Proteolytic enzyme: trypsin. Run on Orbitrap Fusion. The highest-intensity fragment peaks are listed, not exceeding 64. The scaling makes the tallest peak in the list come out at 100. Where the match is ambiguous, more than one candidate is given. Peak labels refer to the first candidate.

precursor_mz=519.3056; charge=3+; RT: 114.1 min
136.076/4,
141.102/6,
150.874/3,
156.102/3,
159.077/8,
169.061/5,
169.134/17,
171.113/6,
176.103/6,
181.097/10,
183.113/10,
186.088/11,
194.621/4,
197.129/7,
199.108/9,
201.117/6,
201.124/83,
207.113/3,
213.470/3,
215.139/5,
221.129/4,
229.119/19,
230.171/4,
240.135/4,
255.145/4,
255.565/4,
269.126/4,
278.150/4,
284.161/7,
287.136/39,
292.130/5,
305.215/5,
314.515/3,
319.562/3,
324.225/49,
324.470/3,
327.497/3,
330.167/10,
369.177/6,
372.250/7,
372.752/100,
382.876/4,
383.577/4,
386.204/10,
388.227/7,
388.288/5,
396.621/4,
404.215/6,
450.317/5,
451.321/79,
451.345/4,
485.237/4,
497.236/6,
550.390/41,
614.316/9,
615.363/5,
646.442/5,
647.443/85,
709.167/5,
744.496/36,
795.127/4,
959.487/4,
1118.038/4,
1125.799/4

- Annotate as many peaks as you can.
  451.321,y1 +K(+304.21)
550.390,y2 +V
647.443,y3 +P
324.225,y3 2+
744.496,y4 +P
372.752,y4 2+
229.119,b2 +DL
330.167,b3 +T
614.316,b6 +GQV
369.177,b4-H2O
497.236,b5-H2O
201.124,a2
159.077,int. TG
169.134,int. VP-CO
171.113,int. PT-CO
181.097,int. PT-H2O
186.088,int. GQ
197.129,int. VP
199.108,int. PT
215.139,int. LT
269.126,int. TGQ-H2O
287.136,int. TGQ
386.204,int. TGQV
305.215,tag ion

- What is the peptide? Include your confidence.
  DLTGQVPTPPVK(+304.21)
Reliability: firm
Other contenders: n/a

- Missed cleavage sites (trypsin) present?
  None present.